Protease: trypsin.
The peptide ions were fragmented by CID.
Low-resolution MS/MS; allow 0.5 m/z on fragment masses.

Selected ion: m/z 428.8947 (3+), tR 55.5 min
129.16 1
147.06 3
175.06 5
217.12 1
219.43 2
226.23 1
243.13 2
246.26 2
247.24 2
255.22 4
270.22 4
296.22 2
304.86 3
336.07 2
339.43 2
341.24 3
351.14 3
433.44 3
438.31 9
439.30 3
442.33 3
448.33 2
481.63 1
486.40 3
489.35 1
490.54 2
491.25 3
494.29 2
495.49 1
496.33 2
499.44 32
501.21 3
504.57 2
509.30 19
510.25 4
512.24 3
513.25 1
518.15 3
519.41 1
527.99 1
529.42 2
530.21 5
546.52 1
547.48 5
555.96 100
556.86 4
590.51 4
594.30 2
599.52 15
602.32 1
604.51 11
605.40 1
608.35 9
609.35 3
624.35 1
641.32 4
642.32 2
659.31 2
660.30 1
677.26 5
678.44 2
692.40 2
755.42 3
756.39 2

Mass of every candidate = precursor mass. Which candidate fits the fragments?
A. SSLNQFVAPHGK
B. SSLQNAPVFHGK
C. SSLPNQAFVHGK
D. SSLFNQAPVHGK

Option A: SSLNQFVAPHGK. Matched b and y fragment ions: 16 for A, 8 for B, 6 for C and 9 for D.

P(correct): 99%
Annotated peaks:
  175.06 b(2)+
  255.22 y(5)++
  270.22 b(3)-H2O+
  304.86 y(6)++
  341.24 y(3)+
  438.31 y(4)+
  439.30 y(4)+ isotope
  442.33 y(8)++
  491.25 y(5)-H2O+
  499.44 y(9)++
  509.30 y(5)+
  510.25 y(5)+ isotope
  512.24 b(5)-H2O+
  530.21 b(5)+
  555.96 y(10)++
  599.52 y(11)++
  608.35 y(6)+
  609.35 y(6)+ isotope
  659.31 b(6)-H2O+
  677.26 b(6)+
  678.44 b(6)+ isotope
  755.42 y(7)+
  756.39 y(7)+ isotope